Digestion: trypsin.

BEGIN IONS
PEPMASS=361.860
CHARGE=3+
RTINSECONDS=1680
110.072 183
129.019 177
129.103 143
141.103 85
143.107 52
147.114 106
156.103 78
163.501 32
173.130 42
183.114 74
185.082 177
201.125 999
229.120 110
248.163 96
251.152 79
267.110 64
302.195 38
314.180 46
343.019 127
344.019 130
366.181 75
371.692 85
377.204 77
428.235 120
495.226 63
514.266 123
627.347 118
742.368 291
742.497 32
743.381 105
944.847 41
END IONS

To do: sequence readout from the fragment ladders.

The precursor is at m/z 361.860, its charge is 3+, and its neutral mass is 1082.558 Da.

With water plus a proton (19.018) as the starting point, the y ladder from the C-terminus reads:
y1 147.114: +128.096 = K
y2 248.163: +101.049 = T
y3 377.204: +129.041 = E
y4 514.266: +137.062 = H
y5 627.347: +113.081 = L/I
y6 742.368: +115.021 = D
MH+ minus the last y ion: 341.20 = residues not identified by this step

Combined: [341.20 Da]DLHETK. These steps give only the mass of each gap. L stands for leucine or isoleucine, which have the same mass.

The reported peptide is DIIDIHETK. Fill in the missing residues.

DII accounts for the 341.20 gap (calc. 341.195).
Calculated mass 1082.561 Da; observed 1082.558 Da.

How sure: very strong
Peak identities:
110.072: imm. H
129.103: y1-18
147.114: y1
201.125: a2
229.120: b2
248.163: y2
251.152: internal-IH
267.110: internal-HE
314.180: y5^2+
366.181: internal-DIH
371.692: y6^2+
377.204: y3
428.235: y7^2+
495.226: internal-DIHE
514.266: y4
627.347: y5
742.368: y6